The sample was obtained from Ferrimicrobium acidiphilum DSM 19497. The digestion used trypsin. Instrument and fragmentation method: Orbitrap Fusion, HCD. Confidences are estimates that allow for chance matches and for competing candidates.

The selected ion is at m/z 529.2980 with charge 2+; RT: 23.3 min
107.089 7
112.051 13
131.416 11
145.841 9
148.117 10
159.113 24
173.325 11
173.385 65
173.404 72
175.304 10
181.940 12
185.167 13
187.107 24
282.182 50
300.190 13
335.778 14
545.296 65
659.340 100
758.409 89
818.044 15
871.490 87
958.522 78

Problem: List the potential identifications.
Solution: VSLVNPAETK (99%)

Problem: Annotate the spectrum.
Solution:
ion	m/z
a2	159.113
b2	187.107
b3-H2O	282.182
b3	300.190
y5	545.296
y6	659.340
y7	758.409
y8	871.490
y9	958.522

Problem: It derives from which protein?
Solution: Cell division protein FtsX (ftsX, A0A0D8FXU2), residues 124 to 133.

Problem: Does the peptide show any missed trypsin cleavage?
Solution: Missed sites: 0.

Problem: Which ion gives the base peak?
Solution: m/z 659.340, ion y6, the last 6 residues (NPAETK), charge 1+.